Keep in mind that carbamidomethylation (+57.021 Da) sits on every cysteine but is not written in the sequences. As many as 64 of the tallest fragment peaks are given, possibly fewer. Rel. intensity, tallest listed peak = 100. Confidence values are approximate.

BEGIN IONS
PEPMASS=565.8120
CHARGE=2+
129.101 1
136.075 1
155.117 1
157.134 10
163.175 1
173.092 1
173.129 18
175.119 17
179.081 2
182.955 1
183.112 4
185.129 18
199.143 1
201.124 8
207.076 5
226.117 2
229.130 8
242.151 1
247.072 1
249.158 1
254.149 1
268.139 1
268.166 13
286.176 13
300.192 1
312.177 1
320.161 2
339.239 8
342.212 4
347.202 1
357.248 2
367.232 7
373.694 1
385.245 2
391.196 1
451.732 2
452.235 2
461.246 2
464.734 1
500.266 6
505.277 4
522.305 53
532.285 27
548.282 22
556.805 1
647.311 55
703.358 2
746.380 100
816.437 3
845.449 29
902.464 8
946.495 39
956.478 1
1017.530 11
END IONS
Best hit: LATVVDANATR (99%)
PTMs: none | Matched intensity: 73% | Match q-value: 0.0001 | Protein match: Uncharacterized protein LOC113508696 (LOC113508696, A0A7E5X4Z5)
Assigned peaks:
* 175.119 = y1 +R
* 347.202 = y3 +AT
* 461.246 = y4 +N
* 532.285 = y5 +A
* 647.311 = y6 +D
* 746.380 = y7 +V
* 373.694 = y7(2+)
* 845.449 = y8 +V
* 946.495 = y9 +T
* 1017.530 = y10 +A
* 185.129 = b2 +LA
* 286.176 = b3 +T
* 385.245 = b4 +V
* 500.266 = y10-H2O(2+)
* 268.166 = b3-H2O
* 367.232 = b4-H2O
* 157.134 = a2
* 357.248 = a4
* 556.805 = precursor-H2O(2+)
* 173.092 = internal AT
* 173.129 = internal TV-CO
* 183.112 = internal TV-H2O
* 199.143 = internal VV
* 201.124 = internal TV
* 300.192 = internal TVV

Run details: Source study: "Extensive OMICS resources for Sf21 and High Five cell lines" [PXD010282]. Species listed for the study: Spodoptera frugiperda and Trichoplusia ni. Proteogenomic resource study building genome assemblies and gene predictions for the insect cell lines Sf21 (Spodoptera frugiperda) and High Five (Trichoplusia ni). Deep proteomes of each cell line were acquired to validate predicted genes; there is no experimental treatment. Digestion enzyme: trypsin. Charge deconvolution was applied to those fragments whose charge was readable.